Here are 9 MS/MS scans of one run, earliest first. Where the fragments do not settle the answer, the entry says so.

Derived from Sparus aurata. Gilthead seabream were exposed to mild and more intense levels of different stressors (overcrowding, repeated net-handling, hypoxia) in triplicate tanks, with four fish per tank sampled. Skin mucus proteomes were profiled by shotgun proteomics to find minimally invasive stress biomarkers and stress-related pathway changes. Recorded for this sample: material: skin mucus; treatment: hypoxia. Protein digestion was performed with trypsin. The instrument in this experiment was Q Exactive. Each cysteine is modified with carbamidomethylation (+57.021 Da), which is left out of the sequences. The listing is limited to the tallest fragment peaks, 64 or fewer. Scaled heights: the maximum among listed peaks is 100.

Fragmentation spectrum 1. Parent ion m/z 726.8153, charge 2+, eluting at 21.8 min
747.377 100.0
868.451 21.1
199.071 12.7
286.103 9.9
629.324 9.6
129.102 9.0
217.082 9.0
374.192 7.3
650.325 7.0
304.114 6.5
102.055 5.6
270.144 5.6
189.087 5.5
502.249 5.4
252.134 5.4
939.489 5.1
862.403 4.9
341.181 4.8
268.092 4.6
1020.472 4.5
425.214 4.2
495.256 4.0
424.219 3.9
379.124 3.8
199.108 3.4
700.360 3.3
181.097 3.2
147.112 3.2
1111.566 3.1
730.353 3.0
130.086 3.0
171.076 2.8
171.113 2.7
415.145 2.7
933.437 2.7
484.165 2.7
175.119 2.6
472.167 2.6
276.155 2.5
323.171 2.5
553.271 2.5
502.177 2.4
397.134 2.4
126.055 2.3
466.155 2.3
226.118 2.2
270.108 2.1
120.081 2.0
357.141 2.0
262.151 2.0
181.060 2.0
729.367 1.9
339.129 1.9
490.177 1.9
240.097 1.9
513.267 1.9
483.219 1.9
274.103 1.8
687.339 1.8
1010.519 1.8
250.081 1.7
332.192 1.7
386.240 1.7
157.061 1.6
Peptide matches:
1. ESSESADPPQYSR	very strong
Peaks accounted for: y6 at 747.377 | b2-H2O at 199.071 | b3-H2O at 286.103 | b2 at 217.082 | y6^2+ at 374.192 | y5 at 650.325 | b3 at 304.114 | a1 at 102.055 | a2 at 189.087 | y7 at 862.403 | y9 at 1020.472 | y3 at 425.214 | y6-NH3 at 730.353 | b4-H2O at 415.145 | y8 at 933.437 | y1 at 175.119 | internal PPQ at 323.171 | y4 at 553.271 | b5-H2O at 502.177 | internal PQ at 226.118 | y2 at 262.151 | y6-H2O at 729.367 | internal SAD at 274.103

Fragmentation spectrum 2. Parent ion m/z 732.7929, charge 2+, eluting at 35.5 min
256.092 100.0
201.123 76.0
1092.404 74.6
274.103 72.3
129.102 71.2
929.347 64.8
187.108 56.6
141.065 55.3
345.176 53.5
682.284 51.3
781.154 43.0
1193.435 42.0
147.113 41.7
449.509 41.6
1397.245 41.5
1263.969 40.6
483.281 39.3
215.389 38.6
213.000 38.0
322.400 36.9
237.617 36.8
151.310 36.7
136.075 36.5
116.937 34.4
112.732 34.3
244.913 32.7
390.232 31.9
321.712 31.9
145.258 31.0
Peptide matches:
1. GTDVYCSPCYDK	strong
Peaks accounted for: b3-H2O at 256.092 | y8 at 1092.404 | b3 at 274.103 | y1-H2O at 129.102 | y7 at 929.347 | b2-H2O at 141.065 | y5 at 682.284 | y1 at 147.113 | Y immonium at 136.075

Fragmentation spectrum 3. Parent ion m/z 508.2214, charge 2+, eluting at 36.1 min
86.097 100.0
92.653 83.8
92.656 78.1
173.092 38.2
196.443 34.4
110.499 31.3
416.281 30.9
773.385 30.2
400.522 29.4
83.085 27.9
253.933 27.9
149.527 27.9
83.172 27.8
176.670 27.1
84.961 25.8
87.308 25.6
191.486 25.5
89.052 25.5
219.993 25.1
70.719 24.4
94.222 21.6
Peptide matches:
1. TAEQCHNR	weak
Peaks accounted for: b2 at 173.092

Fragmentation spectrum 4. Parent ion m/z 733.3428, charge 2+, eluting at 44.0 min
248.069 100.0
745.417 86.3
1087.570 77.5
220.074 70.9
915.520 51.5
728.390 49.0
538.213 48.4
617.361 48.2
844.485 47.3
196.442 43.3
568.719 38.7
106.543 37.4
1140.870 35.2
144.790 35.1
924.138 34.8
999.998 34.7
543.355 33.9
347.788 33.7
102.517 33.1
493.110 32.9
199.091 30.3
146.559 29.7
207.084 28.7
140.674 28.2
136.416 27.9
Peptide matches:
1. CSMGDAVQTGQALK	strong
Peaks accounted for: b2 at 248.069 | y7 at 745.417 | y11 at 1087.570 | a2 at 220.074 | y9 at 915.520 | y7-NH3 at 728.390 | y6 at 617.361 | y8 at 844.485

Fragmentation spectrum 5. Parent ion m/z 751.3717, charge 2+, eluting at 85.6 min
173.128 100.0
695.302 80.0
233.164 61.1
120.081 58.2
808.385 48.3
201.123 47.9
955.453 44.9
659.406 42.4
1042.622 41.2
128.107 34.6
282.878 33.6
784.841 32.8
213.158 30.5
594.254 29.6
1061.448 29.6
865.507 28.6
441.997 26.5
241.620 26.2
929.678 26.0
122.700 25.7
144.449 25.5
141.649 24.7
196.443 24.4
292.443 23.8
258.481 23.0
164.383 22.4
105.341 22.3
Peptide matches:
1. IFSAQFITADCTK	strong
Peaks accounted for: y6 at 695.302 | a2 at 233.164 | F immonium at 120.081 | y7 at 808.385 | y8 at 955.453 | y5 at 594.254

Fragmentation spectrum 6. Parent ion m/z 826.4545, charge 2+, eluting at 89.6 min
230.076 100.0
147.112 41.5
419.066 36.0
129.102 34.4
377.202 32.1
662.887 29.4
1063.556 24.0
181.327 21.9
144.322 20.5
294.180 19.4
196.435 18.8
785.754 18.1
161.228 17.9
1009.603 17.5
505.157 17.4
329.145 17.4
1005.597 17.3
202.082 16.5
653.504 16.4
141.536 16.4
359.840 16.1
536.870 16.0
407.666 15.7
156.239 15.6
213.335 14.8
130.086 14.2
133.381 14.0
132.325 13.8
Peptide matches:
1. DNVSGGIAHLVVITEK	strong
Peaks accounted for: b2 at 230.076 | y1 at 147.112 | y1-H2O at 129.102 | y3 at 377.202 | b11 at 1063.556 | y9 at 1009.603 | b3 at 329.145 | a2 at 202.082 | y1-NH3 at 130.086

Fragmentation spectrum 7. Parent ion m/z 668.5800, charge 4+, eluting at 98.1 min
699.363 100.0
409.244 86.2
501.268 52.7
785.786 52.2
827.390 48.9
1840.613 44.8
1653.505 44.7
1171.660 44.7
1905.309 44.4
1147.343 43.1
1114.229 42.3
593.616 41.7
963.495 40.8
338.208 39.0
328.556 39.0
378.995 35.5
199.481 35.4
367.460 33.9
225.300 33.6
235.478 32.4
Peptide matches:
1. RPDLSEEGKFDGWQVLDPTPQEK	weak
Peaks accounted for: y6 at 699.363 | y4 at 501.268 | b7 at 827.390

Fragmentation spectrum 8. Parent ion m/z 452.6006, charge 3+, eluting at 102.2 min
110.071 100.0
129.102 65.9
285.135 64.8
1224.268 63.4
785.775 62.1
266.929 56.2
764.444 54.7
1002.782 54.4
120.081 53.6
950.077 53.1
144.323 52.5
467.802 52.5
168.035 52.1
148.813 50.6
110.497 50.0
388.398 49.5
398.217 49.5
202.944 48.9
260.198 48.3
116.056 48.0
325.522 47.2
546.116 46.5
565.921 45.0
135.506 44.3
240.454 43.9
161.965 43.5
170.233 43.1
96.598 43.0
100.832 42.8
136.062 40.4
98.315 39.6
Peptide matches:
1. FHLAGIKPMTLK	strong
Peaks accounted for: H immonium at 110.071 | y1-H2O at 129.102 | b2 at 285.135 | F immonium at 120.081 | b3 at 398.217 | y2 at 260.198

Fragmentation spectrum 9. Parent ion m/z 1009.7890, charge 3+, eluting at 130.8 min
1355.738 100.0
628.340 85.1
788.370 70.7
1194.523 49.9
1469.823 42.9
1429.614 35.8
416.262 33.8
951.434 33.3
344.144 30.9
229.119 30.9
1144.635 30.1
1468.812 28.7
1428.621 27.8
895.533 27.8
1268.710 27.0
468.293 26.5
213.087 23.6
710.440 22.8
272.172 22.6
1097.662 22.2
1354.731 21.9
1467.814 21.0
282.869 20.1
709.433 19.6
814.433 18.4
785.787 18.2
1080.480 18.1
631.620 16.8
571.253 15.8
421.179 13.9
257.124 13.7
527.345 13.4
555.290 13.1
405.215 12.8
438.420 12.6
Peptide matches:
1. DLDLTEQACSPLQQSFNEYCPDIQR	strong
Peaks accounted for: y5 at 628.340 | y6 at 788.370 | y9 at 1194.523 | y11 13C at 1429.614 | y3 at 416.262 | y7 at 951.434 | b3 at 344.144 | b2 at 229.119 | y11 at 1428.621 | y8 at 1080.480
Probably mixed in: GSLSGFISGDTVSVAGLPVPR [z=2] - y2 at 272.172 | y4 at 468.293 | y7 at 709.433 | y9 at 895.533 | y14 at 1354.731 | y15 at 1467.814